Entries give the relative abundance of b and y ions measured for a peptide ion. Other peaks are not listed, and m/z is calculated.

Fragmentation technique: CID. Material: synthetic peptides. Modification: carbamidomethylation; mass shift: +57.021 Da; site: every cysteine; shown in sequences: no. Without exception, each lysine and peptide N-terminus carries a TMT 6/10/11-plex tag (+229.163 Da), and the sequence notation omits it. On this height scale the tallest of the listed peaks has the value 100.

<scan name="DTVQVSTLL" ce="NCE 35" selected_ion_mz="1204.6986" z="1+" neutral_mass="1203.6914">
<mz_array>345.197 446.245 545.313 673.372 772.440 859.472 860.509 960.520 1073.604</mz_array>
<intensity_array>3 7 14 55 69 35 2 58 100</intensity_array>
<label>"b1" "b2" "b3" "b4" "b5" "b6" "y8" "b7" "b8"</label>
</scan>

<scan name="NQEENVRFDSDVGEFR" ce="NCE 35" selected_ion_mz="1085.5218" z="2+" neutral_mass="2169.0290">
<mz_array>322.187 344.213 472.272 508.251 601.314 607.320 681.336 720.847 722.347 730.357 782.365 785.368 809.379 831.900 844.400 849.890 860.410 913.919 924.406 924.932 943.468 998.466 1071.474 1099.569 1246.638 1326.644 1361.665 1440.687 1448.697 1563.724 1569.729 1662.792 1719.814 1848.856 1995.925</mz_array>
<intensity_array>11 1 3 3 9 100 8 2 3 10 16 3 78 2 8 1 2 1 10 5 6 13 6 4 3 2 89 5 3 85 3 2 1 16 4</intensity_array>
<label>"y2" "b1" "b2" "y4" "b3" "y5" "b9++" "y12++" "y6" "b4" "b11++" "y13++" "y7" "b12++" "b5" "y14++" "b13++" "y15++" "y8" "b14++" "b6" "b15++" "y9" "b7" "b8" "y11" "b9" "y12" "b10" "b11" "y13" "b12" "b13" "b14" "b15"</label>
</scan>

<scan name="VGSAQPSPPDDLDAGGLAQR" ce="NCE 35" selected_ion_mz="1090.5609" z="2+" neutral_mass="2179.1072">
<mz_array>329.239 473.292 487.299 544.320 601.342 662.828 672.379 769.441 787.406 856.473 900.490 1015.517 1050.578 1130.544 1165.605 1227.596 1280.632 1324.649 1393.716 1411.681 1508.734 1579.780 1636.792 1693.823 1707.830 1794.862 1806.907 1851.883</mz_array>
<intensity_array>4 7 1 13 2 1 100 3 3 22 39 36 2 2 22 4 26 32 3 6 90 2 1 1 3 2 1 5</intensity_array>
<label>"b1" "b3" "y4" "y5" "y6" "y13++" "y7" "b6" "y8" "b7" "y9" "y10" "b9" "y11" "b10" "y12" "b11" "y13" "b12" "y14" "y15" "b14" "y16" "b16" "y17" "y18" "b17" "y19"</label>
</scan>